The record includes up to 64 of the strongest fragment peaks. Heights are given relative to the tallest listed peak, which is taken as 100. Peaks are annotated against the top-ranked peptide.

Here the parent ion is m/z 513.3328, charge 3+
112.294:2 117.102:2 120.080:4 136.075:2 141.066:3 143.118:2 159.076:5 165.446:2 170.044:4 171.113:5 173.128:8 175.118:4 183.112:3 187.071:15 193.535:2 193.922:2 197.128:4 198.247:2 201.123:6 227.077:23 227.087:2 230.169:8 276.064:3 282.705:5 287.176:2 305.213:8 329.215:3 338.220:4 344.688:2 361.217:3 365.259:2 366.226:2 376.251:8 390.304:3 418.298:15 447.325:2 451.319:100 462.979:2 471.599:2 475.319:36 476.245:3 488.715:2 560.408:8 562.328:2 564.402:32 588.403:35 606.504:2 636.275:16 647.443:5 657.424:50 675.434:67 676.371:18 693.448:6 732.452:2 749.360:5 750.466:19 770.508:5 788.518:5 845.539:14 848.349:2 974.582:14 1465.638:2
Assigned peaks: 451.319 y1, 564.402 y2, 282.705 y2²⁺, 693.448 y3, 750.466 y4, 418.298 b1, 475.319 b2, 588.403 b3, 675.434 b4, 788.518 b5, 845.539 b6, 974.582 b7, 338.220 y3-H2O²⁺, 732.452 y4-H2O, 657.424 b4-H2O, 770.508 b5-H2O, 390.304 a1, 447.325 a2, 560.408 a3, 647.443 a4, 143.118 internal GL-CO, 159.076 internal GE-CO, 171.113 internal GL, 173.128 internal LS-CO, 183.112 internal LS-H2O, 187.071 internal GE, 201.123 internal LS, 305.213 cleaved tag
Candidates:
  [TMTpro]-LGLSLGEIK[TMTpro] | 99%
Modified residues: a TMTpro tag on the N-terminus and a TMTpro tag on K9
Molecular formula: C58[13C]14H126N12[15N]4O19
Calculated mass: 1536.9736 Da
Precursor mass error: +1.9 ppm
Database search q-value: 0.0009
Precursor neutral mass: 1536.977 Da
Residues whose order the peaks leave open: none

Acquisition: Proteins were proteolysed with trypsin. Tandem mass spectra were obtained on Orbitrap Exploris 480. The peak lists were processed by MaxQuant, which moves fragments of known charge to their 1+ m/z.